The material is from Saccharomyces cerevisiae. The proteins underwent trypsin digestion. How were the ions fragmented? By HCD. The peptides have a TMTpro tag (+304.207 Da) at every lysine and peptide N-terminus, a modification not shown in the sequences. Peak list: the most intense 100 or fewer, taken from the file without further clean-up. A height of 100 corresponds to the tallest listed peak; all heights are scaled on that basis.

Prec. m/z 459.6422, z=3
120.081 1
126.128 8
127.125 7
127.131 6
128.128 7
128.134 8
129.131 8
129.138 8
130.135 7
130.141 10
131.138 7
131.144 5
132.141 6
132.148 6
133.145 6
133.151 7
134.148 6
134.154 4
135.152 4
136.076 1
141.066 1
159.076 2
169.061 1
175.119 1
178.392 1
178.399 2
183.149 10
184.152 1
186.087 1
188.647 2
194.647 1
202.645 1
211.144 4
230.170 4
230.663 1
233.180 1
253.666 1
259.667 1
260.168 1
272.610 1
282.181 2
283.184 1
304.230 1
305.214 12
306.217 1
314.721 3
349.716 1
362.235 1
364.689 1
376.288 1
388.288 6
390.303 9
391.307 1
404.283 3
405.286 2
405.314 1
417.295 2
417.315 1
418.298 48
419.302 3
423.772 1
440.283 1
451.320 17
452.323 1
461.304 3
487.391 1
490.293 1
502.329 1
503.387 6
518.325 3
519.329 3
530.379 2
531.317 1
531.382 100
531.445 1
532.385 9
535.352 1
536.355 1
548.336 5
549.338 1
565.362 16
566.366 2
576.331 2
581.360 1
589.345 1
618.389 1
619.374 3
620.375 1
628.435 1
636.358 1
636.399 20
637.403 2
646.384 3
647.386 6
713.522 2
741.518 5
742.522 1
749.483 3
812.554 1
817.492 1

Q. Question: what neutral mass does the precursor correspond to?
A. The calculation (m/z − 1.00728) × 3 returns 1375.905 Da.

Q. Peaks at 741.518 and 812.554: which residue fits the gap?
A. That is a gap of 71.036, so it matches alanine (A) (residue mass 71.037).

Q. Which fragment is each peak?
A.
451.320 y1 +K
565.362 y2 +N
636.399 y3 +A
749.483 y4 +I
423.772 y5++ +P
418.298 b1 +L
531.382 b2 +I
628.435 b3 +P
741.518 b4 +I
812.554 b5 +A
548.336 y2-NH3
618.389 y3-H2O
619.374 y3-NH3
390.303 a1
503.387 a2
713.522 a4
183.149 internal-IP-CO
186.087 internal-AN
211.144 internal-IP
282.181 internal-PIA
305.214 tag ion
126.128 tag reporter
127.125 tag reporter
127.131 tag reporter
128.128 tag reporter
128.134 tag reporter
129.131 tag reporter
129.138 tag reporter
130.135 tag reporter
130.141 tag reporter
131.138 tag reporter
131.144 tag reporter
132.141 tag reporter
132.148 tag reporter
133.145 tag reporter
133.151 tag reporter
134.148 tag reporter
134.154 tag reporter
135.152 tag reporter
184.152 internal-IP-CO 13C
306.217 tag ion 13C
391.307 a1 13C
419.302 b1 13C
452.323 y1 13C
532.385 b2 13C
549.338 y2-NH3 13C
566.366 y2 13C
620.375 y3-NH3 13C
637.403 y3 13C
742.522 b4 13C

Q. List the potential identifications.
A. LIPIANK 0.99